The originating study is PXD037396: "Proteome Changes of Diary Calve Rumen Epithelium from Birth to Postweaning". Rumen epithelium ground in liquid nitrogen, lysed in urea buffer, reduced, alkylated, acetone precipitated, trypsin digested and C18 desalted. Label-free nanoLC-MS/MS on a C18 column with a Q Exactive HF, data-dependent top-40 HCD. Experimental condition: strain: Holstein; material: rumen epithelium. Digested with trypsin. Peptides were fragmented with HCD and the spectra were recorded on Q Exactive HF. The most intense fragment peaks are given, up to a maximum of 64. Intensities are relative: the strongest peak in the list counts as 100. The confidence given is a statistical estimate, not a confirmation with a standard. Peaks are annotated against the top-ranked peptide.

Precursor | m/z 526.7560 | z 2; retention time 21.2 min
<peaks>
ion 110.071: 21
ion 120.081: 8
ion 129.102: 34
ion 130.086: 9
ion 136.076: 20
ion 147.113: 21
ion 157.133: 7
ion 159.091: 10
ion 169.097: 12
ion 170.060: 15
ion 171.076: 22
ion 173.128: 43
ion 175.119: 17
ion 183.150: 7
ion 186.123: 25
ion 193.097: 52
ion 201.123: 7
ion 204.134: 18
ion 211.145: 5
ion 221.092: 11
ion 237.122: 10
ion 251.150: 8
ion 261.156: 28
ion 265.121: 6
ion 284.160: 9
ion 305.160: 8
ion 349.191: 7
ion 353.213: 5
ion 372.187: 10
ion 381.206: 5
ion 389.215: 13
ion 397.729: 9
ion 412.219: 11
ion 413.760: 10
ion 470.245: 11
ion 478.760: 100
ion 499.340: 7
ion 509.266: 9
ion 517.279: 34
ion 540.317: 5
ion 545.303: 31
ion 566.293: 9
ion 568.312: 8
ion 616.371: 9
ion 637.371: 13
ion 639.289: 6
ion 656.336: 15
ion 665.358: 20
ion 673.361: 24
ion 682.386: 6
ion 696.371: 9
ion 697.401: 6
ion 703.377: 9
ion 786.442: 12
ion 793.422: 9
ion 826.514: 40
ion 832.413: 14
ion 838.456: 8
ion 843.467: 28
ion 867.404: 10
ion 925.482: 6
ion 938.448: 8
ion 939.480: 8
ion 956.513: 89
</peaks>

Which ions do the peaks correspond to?
147.113: y1; 349.191: y3; 517.279: y5; 703.377: y7; 832.413: y8; 221.092: b2; 129.102: y1-H2O; 130.086: y1-NH3; 201.123: y2-NH3; 193.097: a2; 136.076: imm. Y

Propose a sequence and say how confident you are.
GYESVPAMAK
Est. probability: 0.99

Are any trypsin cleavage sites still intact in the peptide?
Missed sites: 0.

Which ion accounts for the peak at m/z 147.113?
That's y1 at m/z 147.113, in other words the last residue (K), charge 1+.